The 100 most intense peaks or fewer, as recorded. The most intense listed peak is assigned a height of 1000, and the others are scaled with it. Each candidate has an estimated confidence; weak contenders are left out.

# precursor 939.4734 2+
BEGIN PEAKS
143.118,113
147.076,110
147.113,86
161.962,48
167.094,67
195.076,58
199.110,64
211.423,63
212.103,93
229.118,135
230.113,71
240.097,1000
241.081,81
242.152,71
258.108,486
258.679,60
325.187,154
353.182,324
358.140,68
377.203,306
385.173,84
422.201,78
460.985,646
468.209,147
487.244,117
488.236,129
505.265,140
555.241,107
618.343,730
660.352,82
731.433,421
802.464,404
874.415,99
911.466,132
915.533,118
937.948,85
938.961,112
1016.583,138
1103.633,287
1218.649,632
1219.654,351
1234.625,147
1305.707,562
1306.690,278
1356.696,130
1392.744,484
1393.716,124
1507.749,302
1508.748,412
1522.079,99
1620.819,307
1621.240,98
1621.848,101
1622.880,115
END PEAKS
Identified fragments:
y1 +K: 147.113
y3 +TE: 377.203
y4 +Q: 505.265
y5 +L: 618.343
y6 +I: 731.433
y7 +A: 802.464
y8 +I: 915.533
y9 +T: 1016.583
y10 +S: 1103.633
y11 +N[Deamidated]: 1218.649
y12 +S: 1305.707
y13 +S: 1392.744
y14 +D: 1507.749
y15 +L: 1620.819
b2 +EQ: 258.108
y4-H2O: 487.244
y4-NH3: 488.236
b2-H2O: 240.097
b2-NH3: 241.081
b3-H2O: 353.182
b4-H2O: 468.209
b5-H2O: 555.241
a2: 230.113
int(LD): 229.118
int(QL): 242.152
y11 iso1: 1219.654
y14 iso1: 1508.748
Proposed peptide: EQLDSSN[Deamidated]STIAILQTEK (99%)
Molecular formula: C78H132N20O33
Precursor mass error: +3.0 ppm
Backbone bonds with an ion: 14 of 16

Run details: Species: Homo sapiens. SILAC arginine labelling, urea lysis, 1:1 mixing, Lys-C and trypsin digestion, HILIC peptide fractionation, nano reversed-phase C18 50 cm column LC-MS/MS on a Q Exactive, Top10 data-dependent acquisition. Sample details: strain: U2OS; material: whole cell lysate; method: SILAC (light vs heavy arginine), Q Exactive Top10 DDA. The enzyme used for digestion was trypsin. Fragmentation type: HCD.